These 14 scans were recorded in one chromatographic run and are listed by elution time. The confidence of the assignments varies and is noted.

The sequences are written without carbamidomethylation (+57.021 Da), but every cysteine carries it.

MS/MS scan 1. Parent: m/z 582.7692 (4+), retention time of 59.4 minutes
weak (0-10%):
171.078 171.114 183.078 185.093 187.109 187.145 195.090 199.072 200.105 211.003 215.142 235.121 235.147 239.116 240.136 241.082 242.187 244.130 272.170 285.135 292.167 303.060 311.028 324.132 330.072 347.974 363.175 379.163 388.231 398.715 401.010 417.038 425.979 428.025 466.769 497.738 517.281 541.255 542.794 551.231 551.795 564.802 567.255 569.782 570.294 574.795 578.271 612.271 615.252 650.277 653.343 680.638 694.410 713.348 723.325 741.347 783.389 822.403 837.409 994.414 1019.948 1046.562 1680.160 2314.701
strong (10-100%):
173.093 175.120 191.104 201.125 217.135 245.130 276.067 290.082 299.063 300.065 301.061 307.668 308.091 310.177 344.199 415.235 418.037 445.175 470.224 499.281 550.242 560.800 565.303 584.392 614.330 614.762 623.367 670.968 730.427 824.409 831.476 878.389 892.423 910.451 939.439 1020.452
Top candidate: IKGHECVDCEAQETHPFVAT
Confidence: confident
Calculated monoisotopic mass: 2327.0311 Da | Bond coverage: 10 of 19 | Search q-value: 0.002
Peak assignments:
173.09  y2-H2O
191.10  y2
242.19  b2
363.18  b6²⁺
470.22  b8²⁺
550.24  b9²⁺
565.30  b5
578.27  precursor-H2O⁴⁺
614.76  b10²⁺
650.28  b11²⁺
653.34  y6-H2O
824.41  b7
939.44  b8
1019.95  b17²⁺
1020.45  b17²⁺ isotope

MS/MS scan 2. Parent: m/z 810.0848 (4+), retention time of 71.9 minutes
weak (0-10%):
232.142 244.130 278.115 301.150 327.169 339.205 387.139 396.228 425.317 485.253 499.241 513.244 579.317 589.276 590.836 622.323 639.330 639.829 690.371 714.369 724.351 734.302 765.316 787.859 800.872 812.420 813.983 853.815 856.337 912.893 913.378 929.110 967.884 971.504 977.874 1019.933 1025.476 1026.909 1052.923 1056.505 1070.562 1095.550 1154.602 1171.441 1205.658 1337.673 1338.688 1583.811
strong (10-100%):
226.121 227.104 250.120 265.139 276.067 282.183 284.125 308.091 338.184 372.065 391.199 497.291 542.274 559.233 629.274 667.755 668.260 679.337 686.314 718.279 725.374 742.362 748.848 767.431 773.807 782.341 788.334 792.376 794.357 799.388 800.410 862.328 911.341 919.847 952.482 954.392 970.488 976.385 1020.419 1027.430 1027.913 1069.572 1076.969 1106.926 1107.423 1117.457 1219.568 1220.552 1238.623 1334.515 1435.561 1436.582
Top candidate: CDKPQIGPECTLDCQTGCYCDHGFYR
Confidence: confident
Calculated monoisotopic mass: 3236.2878 Da | Bond coverage: 19 of 25 | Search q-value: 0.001 | Protein: Secreted cysteine rich protein, putative (IscW_ISCW012259, B7QA07) | Residues: 53-78
Peak assignments:
226.12  int(PQ)
227.10  int(PE)
244.13  int(DK)
276.07  b2
284.13  int(GPE)
338.18  y2
339.21  int(PQI)
387.14  b3-NH3
396.23  int(PQIG)
485.25  y3
513.24  b9²⁺
542.27  y4
559.23  y8²⁺
622.32  int(PQIGPE)
629.27  b5
667.76  y10²⁺
668.26  y10²⁺ isotope
679.34  y5
714.37  a6
718.28  y11²⁺
724.35  b6-H2O
742.36  b6
773.81  y12-NH3²⁺
794.36  y6
799.39  b7
853.82  y13-NH3²⁺
862.33  y13²⁺
919.85  y14²⁺
954.39  y7
976.39  y15²⁺
1025.48  b9
1026.91  y16²⁺
1106.93  y17²⁺
1107.42  y17²⁺ isotope
1117.46  y8
1171.44  y18²⁺
1334.52  y10
1435.56  y11

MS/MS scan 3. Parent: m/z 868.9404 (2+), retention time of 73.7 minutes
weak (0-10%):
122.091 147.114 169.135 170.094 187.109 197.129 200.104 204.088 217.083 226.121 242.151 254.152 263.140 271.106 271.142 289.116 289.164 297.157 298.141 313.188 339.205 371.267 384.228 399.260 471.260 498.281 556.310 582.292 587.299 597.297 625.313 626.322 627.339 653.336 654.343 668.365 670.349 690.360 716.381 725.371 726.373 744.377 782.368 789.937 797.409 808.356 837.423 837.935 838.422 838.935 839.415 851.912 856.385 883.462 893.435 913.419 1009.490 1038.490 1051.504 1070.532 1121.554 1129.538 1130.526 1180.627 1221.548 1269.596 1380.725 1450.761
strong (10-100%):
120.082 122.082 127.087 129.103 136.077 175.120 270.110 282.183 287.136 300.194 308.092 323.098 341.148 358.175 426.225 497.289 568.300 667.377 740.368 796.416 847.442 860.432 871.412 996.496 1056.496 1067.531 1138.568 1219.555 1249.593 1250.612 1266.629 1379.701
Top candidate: DK[Carbamyl]ALQAAEAEVAAHNR
Confidence: possible
Alternative assignments: [Carbamyl]-DKALQAAEAEVAAHNR (unlikely)
Protein: Putative tropomyosin (A0A4D5RAX6) | Residues: 63-78
Peak assignments for the first candidate:
175.12  y1
200.10  int(QA)
242.15  int(LQ)
270.11  b2-NH3
271.14  int(QAA)
287.14  b2
289.16  y2
313.19  int(ALQ)
341.15  b3-NH3
358.18  b3
384.23  int(ALQA)
426.23  y3
471.26  b4
568.30  y5
582.29  b5-NH3
625.31  y12-NH3²⁺
653.34  b6-NH3
667.38  y6
670.35  b6
690.36  y13²⁺
796.42  y7
860.43  precursor-NH3²⁺
996.50  y9
1067.53  y10
1070.53  b10
1121.55  y11-NH3
1138.57  y11
1249.59  y12-NH3
1266.63  y12
1379.70  y13
1450.76  y14

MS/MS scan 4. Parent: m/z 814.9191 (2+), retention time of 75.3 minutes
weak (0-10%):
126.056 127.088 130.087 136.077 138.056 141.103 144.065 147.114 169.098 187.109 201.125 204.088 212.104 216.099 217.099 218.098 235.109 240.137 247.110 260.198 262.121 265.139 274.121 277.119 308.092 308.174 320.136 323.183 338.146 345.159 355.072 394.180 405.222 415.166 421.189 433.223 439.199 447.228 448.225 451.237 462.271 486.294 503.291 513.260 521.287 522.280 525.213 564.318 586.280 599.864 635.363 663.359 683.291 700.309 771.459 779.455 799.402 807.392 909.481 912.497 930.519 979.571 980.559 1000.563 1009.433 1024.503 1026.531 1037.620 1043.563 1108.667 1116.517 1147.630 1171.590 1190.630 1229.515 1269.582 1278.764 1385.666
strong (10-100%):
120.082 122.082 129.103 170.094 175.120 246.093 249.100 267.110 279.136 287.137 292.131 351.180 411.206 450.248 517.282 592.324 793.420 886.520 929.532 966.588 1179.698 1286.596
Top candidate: FSGFFNPSANK[Carbamyl]NKK
Confidence: unlikely
Alternative assignments: FSGFFNPSANKNK[Carbamyl]K (unlikely)
Peak assignments for the first candidate:
120.08  imm(F)
129.10  y1-H2O
130.09  y1-NH3
147.11  y1
217.10  b2-H2O
235.11  b2
274.12  b3-H2O
292.13  b3
411.21  a4
421.19  b4-H2O
439.20  b4
522.28  y9²⁺
683.29  b6-NH3
700.31  b6
912.50  y8-NH3
929.53  y8
1026.53  y9-NH3
1043.56  y9
1190.63  y10

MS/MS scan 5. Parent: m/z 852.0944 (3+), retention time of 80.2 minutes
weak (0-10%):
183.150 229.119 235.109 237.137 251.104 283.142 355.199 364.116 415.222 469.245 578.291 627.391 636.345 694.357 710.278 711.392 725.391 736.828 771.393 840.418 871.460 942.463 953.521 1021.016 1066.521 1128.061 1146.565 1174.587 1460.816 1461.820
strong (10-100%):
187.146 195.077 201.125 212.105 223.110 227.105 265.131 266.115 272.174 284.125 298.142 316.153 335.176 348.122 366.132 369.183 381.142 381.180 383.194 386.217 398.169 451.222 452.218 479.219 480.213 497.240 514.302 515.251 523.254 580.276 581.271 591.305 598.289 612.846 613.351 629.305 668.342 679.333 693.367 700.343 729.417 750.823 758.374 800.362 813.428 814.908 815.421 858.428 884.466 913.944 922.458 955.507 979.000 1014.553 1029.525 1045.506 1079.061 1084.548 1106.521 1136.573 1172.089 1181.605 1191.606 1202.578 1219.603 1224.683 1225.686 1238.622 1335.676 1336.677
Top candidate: no reliable match

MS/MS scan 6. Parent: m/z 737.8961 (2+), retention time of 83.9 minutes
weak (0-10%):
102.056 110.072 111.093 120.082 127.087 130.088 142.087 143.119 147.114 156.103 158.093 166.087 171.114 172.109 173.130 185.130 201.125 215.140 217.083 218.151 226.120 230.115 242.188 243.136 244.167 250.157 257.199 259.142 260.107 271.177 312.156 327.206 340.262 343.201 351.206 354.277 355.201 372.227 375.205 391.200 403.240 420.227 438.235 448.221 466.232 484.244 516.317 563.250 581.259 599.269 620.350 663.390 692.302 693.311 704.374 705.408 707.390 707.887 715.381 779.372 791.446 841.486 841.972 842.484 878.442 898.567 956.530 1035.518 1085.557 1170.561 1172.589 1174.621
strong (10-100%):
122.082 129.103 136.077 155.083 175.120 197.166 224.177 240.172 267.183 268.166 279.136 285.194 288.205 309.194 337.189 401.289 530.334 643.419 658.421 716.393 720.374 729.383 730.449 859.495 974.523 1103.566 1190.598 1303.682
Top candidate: [Carbamyl]-KISEDESIEILR
Confidence: possible
Alternative assignments: K[Carbamyl]ISEDESIEILR (unlikely)
Protein: Putative vitellogenin-1 (A0A4D5RGV6) | Residues: 438-449
Peak assignments for the first candidate:
102.06  imm(E)
158.09  y1-NH3
172.11  b1
173.13  int(IS-CO)
175.12  y1
201.13  int(IS)
215.14  int(IE-CO)
217.08  int(SE)
243.14  int(IE)
257.20  a2
267.18  b2-H2O
268.17  b2-NH3
271.18  y2-NH3
285.19  b2
288.21  y2
355.20  b3-NH3
372.23  b3
401.29  y3
484.24  b4-NH3
530.33  y4
599.27  b5-NH3
643.42  y5
729.38  precursor-NH3²⁺
730.45  y6
841.49  y7-H2O
859.50  y7
974.52  y8
1085.56  y9-H2O
1103.57  y9
1170.56  b10-NH3
1172.59  y10-H2O
1190.60  y10
1303.68  y11

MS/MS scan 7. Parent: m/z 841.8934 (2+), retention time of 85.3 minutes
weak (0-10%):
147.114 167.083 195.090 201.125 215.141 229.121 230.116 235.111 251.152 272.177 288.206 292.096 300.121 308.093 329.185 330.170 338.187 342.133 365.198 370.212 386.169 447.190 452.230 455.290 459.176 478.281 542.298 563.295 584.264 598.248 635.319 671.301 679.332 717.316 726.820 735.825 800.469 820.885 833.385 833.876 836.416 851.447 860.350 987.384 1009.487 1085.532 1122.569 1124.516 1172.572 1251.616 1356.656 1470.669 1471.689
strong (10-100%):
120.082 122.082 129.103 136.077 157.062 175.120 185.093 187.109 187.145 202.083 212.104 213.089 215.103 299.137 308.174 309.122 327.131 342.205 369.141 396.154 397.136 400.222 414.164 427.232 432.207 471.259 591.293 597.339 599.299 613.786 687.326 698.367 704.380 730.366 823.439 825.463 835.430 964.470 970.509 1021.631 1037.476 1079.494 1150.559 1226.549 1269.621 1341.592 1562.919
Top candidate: DPNSPSDFPEGLGHIT
Confidence: confident
Calculated monoisotopic mass: 1681.7584 Da | Bond coverage: 10 of 15 | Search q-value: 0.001
Peak assignments:
120.08  imm(F)
185.09  a2
213.09  b2
215.14  y2-H2O
299.14  a3
300.12  int(PSD)
308.17  int(LGH)
309.12  b3-H2O
327.13  b3
365.20  int(GLGH)
370.21  y3
386.17  a4
396.15  b4-H2O
397.14  b4-NH3
414.16  b4
427.23  y4
447.19  int(PSDF)
591.29  int(PEGLGH)
597.34  y6
598.25  b6
635.32  y12²⁺
717.32  b14-NH3²⁺
823.44  y8
833.39  precursor-NH3²⁺
860.35  b8
970.51  y9
1085.53  y10
1172.57  y11
1251.62  y12-H2O
1269.62  y12
1356.66  y13

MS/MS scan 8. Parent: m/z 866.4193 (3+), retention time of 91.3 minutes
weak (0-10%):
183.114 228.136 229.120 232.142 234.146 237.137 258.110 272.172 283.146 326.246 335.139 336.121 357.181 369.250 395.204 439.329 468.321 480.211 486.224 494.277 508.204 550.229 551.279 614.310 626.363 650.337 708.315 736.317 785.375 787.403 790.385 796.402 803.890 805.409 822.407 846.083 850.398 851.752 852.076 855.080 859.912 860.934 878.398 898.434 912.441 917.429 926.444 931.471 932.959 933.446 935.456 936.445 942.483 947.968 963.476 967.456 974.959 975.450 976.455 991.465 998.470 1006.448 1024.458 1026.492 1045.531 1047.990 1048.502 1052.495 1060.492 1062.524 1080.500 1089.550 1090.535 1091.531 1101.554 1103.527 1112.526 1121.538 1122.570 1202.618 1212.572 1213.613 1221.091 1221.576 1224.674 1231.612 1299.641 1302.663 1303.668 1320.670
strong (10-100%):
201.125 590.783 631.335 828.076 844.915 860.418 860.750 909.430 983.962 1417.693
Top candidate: DLQEVEAALPITDRDYDHVYGR with a sodium ion in place of a proton (+21.982 Da); the site is not settled
Confidence: probable
Peak assignments:
201.13  a2
229.12  b2
232.14  y2
237.14  int(HV)
258.11  int(QE)
357.18  b3
395.20  y3
486.22  b4
494.28  y4
508.20  int(QEVE[Cation:Na])
550.23  int(DRDY)
590.78  y9²⁺
614.31  y5-NH3
631.34  y5
736.32  b6
787.40  b14²⁺
790.39  y20³⁺
803.89  y13²⁺
828.08  y21³⁺
844.92  b15²⁺
850.40  a8
860.75  precursor-NH3³⁺
878.40  b8
909.43  y7
926.44  b16²⁺
931.47  y16²⁺
974.96  b17-H2O²⁺
975.45  b17-NH3²⁺
983.96  b17²⁺
998.47  y17-NH3²⁺
1006.45  y8-H2O
1024.46  y8
1052.50  b18²⁺
1112.53  y19-NH3²⁺
1302.66  b12
1417.69  b13

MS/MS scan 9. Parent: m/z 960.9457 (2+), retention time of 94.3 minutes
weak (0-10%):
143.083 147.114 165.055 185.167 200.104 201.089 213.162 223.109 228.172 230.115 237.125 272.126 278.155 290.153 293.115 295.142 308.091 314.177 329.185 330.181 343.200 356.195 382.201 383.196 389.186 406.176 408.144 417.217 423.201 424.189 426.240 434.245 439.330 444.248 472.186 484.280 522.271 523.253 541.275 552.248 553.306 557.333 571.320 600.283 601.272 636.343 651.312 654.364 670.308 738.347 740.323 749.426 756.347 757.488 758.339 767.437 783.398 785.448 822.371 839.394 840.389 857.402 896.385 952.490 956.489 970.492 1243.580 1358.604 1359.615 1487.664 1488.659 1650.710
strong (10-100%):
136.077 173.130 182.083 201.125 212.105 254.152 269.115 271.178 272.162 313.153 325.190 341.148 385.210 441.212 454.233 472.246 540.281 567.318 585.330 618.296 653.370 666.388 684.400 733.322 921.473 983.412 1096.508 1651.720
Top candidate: VK[Carbamyl]YEDFLSYDPNEMK
Confidence: possible
Alternative assignments: [Carbamyl]-VKYEDFLSYDPNEMK (unlikely)
Peak assignments for the first candidate:
136.08  imm(Y)
147.11  y1
254.15  b2-NH3
271.18  b2
278.16  y2
341.15  int(PNE)
389.19  y3-H2O
408.14  int(YED)
417.22  b3-NH3
434.25  b3
472.19  int(PNEM)
600.28  y5-H2O
601.27  y5-NH3
618.30  y5
733.32  y6
822.37  b13²⁺
896.39  y7
983.41  y8
1096.51  y9
1243.58  y10
1358.60  y11
1359.62  y11 isotope
1650.71  y13
1651.72  y13 isotope

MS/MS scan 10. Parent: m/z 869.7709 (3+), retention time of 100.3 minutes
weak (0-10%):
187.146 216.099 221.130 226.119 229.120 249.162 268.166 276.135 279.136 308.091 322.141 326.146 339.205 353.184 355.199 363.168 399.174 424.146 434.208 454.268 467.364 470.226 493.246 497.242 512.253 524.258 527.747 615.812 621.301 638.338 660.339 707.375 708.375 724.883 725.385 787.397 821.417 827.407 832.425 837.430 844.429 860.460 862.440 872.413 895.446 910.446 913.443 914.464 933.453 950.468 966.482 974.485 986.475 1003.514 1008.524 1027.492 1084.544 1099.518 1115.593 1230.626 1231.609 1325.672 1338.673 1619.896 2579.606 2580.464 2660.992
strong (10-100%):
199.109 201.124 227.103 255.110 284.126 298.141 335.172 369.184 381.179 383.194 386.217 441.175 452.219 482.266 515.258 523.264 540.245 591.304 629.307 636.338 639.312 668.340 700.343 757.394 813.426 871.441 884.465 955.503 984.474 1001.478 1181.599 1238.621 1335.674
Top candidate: [Carbamyl]-NPADVVFQSSALPGPEAAIANEPNR
Confidence: probable
Calculated monoisotopic mass: 2606.2725 Da | Bond coverage: 18 of 24 | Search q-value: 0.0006 | Protein: Cuticular protein, putative (IscW_ISCW024407, B7PPI1) | Residues: 81-105
Peak assignments:
199.11  int(PE-CO)
216.10  int(QS)
227.10  int(PE)
255.11  b2
268.17  int(LPG)
276.14  int(FQ)
284.13  int(PAD)
298.14  int(PEA)
326.15  b3
339.21  int(ALPG)
363.17  int(FQS)
381.18  int(PGPE)
383.19  int(PADV)
386.22  y3
424.15  b4-NH3
441.18  b4
452.22  int(PGPEA)
482.27  int(PADVV)
512.25  a5
515.26  y4
540.25  b5
591.30  y11²⁺
621.30  b6-H2O
629.31  y5
639.31  b6
668.34  y13²⁺
700.34  y6
724.88  y14²⁺
725.39  y14²⁺ isotope
813.43  y7
884.47  y8
955.50  y9
1001.48  b9
1084.54  y10
1181.60  y11
1238.62  y12
1335.67  y13

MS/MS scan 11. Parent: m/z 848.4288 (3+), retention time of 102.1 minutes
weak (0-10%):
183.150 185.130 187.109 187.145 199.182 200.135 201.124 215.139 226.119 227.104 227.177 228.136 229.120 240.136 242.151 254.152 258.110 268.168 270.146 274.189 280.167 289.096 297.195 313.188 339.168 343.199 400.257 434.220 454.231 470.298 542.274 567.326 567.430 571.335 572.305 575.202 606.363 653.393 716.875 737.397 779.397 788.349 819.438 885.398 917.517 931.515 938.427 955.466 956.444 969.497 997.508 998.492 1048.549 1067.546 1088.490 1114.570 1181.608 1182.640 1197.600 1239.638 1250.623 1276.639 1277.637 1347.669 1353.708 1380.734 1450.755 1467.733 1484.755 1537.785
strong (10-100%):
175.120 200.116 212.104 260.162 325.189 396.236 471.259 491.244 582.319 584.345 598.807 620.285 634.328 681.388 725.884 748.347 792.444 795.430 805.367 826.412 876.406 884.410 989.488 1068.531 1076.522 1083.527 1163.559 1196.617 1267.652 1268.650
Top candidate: [Carbamyl]-RPVWVNCQLALSSLAGQEGCVR
Confidence: likely
Peak assignments:
175.12  y1
185.13  int(LA)
200.12  b1
201.12  int(LS)
242.15  int(QL)
258.11  int(QE)
274.19  y2
289.10  int(CQ)
313.19  int(QLA)
396.24  b3
434.22  y3
491.24  y4
542.27  b8²⁺
582.32  b4
598.81  b9²⁺
620.29  y5
634.33  b10²⁺
653.39  a5
681.39  b5
725.88  b12-NH3²⁺
748.35  y6
788.35  y7-NH3
795.43  b6
805.37  y7
876.41  y8
938.43  b7-NH3
955.47  b7
989.49  y9
1076.52  y10
1083.53  b8
1163.56  y11
1196.62  b9
1250.62  b10-NH3
1267.65  b10
1268.65  b10 isotope
1276.64  y12
1347.67  y13
1380.73  b11
1450.76  b12-NH3
1537.79  b13-NH3

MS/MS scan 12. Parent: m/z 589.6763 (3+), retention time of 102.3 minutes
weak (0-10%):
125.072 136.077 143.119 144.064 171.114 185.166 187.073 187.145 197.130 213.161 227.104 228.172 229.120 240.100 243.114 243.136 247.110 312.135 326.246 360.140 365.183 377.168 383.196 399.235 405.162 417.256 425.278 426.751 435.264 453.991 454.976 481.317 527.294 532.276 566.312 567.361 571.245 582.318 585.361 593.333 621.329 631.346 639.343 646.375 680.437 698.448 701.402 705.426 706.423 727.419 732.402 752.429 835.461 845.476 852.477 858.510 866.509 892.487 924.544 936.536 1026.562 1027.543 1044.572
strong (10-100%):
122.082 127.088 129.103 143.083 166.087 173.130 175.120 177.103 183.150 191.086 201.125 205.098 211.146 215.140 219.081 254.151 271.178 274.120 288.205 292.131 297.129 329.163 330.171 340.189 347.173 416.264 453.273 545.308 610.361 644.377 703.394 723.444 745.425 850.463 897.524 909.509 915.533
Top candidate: [Carbamyl]-VKPLEIEGLTVEQLR
Confidence: likely
Alternative assignments: VK[Carbamyl]PLEIEGLTVEQLR (unlikely)
Peak assignments for the first candidate:
127.09  b2-H2O²⁺
143.08  b1
143.12  int(GL-CO)
171.11  int(GL)
173.13  int(TV-CO)
175.12  y1
183.15  int(PL-CO)
187.07  int(EG)
187.15  int(LT-CO)
197.13  int(LT-H2O)
201.13  int(TV)
211.15  int(PL)
215.14  int(LT)
229.12  int(VE)
243.14  int(LE)
254.15  b2-NH3
271.18  b2
288.21  y2
340.19  int(PLE)
399.24  y3-NH3
416.26  y3
426.75  b7²⁺
453.27  int(PLEI)
481.32  b4
527.29  y4-H2O
545.31  y4
582.32  int(PLEIE)
593.33  b5-NH3
610.36  b5
639.34  int(PLEIEG)
644.38  y5
706.42  b6-NH3
723.44  b6
727.42  y6-H2O
745.43  y6
835.46  b7-NH3
858.51  y7
892.49  b8-NH3
897.52  y8-H2O
909.51  b8
915.53  y8
1026.56  y9-H2O
1027.54  y9-NH3
1044.57  y9

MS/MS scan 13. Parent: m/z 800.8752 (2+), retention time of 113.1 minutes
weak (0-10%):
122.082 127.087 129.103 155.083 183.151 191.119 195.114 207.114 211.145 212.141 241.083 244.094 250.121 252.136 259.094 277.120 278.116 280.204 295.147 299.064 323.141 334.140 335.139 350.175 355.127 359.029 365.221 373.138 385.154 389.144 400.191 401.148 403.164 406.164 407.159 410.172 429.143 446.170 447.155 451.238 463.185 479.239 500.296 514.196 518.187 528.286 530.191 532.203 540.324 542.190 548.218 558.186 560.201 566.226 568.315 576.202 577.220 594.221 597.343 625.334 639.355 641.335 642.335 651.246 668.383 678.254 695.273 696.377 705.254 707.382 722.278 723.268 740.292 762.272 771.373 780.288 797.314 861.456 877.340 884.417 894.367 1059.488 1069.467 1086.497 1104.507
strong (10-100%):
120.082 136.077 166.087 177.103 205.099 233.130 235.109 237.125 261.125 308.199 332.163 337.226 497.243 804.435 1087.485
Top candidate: GFEENYGPPIPYAF
Confidence: confident
Calculated monoisotopic mass: 1599.7246 Da | Bond coverage: 10 of 13 | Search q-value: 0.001
Peak assignments:
120.08  imm(F)
127.09  int(GP-CO)
136.08  imm(Y)
155.08  int(GP)
166.09  y1
177.10  a2
183.15  int(PI-CO)
195.11  int(PP)
205.10  b2
207.11  int(YA-CO)
211.15  int(PI)
233.13  int(PY-CO)
235.11  int(YA)
237.13  y2
241.08  int(EE-H2O)
244.09  int(EN)
250.12  int(NY-CO)
252.14  int(GPP)
259.09  int(EE)
261.13  int(PY)
277.12  int(FE)
278.12  int(NY)
308.20  int(PPI)
332.16  int(PYA)
334.14  b3
335.14  int(NYG)
355.13  int(EEN-H2O)
365.22  int(GPPI)
373.14  int(EEN)
400.19  y3
406.16  int(FEE)
407.16  int(ENY)
463.19  b4
497.24  y4
560.20  b5-NH3
568.32  int(PPIPY)
639.36  int(PPIPYA)
707.38  y6
722.28  b6-H2O
723.27  b6-NH3
740.29  b6
780.29  b7-NH3
797.31  b7
804.44  y7
861.46  y8
877.34  b8-NH3
894.37  b8
1086.50  b10-H2O
1087.49  b10-NH3
1104.51  b10

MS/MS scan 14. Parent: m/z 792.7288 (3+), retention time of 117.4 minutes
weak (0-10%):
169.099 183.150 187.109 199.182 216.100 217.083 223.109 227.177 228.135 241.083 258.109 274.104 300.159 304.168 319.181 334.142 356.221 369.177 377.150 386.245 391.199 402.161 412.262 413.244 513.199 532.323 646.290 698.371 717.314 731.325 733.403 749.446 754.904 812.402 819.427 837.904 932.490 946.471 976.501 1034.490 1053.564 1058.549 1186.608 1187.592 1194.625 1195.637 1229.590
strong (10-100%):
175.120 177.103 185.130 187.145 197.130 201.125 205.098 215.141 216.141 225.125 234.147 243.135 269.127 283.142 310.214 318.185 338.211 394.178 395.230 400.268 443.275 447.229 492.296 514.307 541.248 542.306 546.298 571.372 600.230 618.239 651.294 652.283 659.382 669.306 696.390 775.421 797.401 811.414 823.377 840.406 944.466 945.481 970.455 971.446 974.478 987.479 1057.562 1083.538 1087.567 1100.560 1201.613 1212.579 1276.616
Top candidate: ELIGFVSEGSQELFK[Carbamyl]QFCSK
Confidence: probable
Calculated monoisotopic mass: 2375.1467 Da | Bond coverage: 12 of 19 | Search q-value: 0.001 | Protein: Putative salivary protein (8037993, Q4PN05) | Residues: 80-99
Peak assignments:
169.10  int(VS-H2O)
177.10  int(GF-CO)
187.11  int(VS)
199.18  int(LI-CO)
205.10  int(GF)
215.14  a2
216.10  int(SQ)
216.14  a2 isotope
217.08  int(SE)
225.13  b2-H2O
227.18  int(LI)
234.15  y2
243.14  b2
258.11  int(QE)
274.10  int(SEG)
304.17  int(GFV)
318.19  int(IGF)
319.18  int(FK[Carbamyl])
338.21  b3-H2O
356.22  b3
377.15  y3-NH3
391.20  int(GFVS)
394.18  y3
395.23  b4-H2O
413.24  b4
541.25  y4
542.31  b5-H2O
651.29  y5-H2O
652.28  y5-NH3
659.38  b6
669.31  y5
823.38  y6-NH3
840.41  y6
932.49  b9
970.46  y7-NH3
987.48  y7
1083.54  y8-NH3
1100.56  y8
1212.58  y9-NH3
1276.62  b12

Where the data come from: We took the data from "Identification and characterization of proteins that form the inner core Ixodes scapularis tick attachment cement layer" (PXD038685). Organisms in this study: Ixodes scapularis and Oryctolagus cuniculus. Laser-captured cement from skin cryosections extracted in urea buffer, reduced (TCEP), alkylated (iodoacetamide), trypsin-digested in solution; nanoflow reversed-phase C18 LC-MS/MS on Easy NanoLC II with Q Exactive, searched against tick and rabbit proteins. The sample: extract: urea protein extract, trypsin digest. Digestion of the proteins employed trypsin. The instrument used was Q Exactive HF.